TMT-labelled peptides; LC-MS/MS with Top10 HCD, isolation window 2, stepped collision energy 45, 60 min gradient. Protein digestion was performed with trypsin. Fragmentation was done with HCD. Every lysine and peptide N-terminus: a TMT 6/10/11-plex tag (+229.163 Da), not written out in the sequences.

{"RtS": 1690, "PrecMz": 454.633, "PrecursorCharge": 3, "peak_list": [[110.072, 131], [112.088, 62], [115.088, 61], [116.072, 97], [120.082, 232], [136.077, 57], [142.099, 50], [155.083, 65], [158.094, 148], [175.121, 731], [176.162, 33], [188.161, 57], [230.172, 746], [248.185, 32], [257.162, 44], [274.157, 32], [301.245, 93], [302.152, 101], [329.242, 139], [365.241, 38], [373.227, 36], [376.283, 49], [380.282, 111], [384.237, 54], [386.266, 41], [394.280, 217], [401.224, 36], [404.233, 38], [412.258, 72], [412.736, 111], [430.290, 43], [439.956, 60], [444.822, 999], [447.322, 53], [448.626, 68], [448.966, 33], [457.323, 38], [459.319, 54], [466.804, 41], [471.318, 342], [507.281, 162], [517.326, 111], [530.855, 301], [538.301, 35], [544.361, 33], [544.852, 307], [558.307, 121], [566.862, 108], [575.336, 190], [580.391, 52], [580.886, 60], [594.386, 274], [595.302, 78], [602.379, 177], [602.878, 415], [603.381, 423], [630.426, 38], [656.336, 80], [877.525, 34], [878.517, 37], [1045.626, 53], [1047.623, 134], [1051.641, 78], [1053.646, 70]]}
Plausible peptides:
  VTKPGFVR [confident, 99%]
Elemental formula: C58[13C]8H110N14[15N]2O14 | Share of listed intensity explained: 46% | Observed mass: 1360.877 Da
Fragment annotation: y1 (175.121), y5 (575.336), y6^2 (466.804), y7^2 (517.326), b1 (329.242), b2 (430.290), b3^2 (394.280), b5^2 (471.318), b6^2 (544.852), b7^2 (594.386), y1-17 (158.094), y2-17 (257.162), y3-17 (404.233), y5-17 (558.307), a1 (301.245), parent-18^3 (448.626), int. PGF (302.152), int. PGFV (401.224), R-17 immonium (112.088), F immonium (120.082), tag ion (230.172)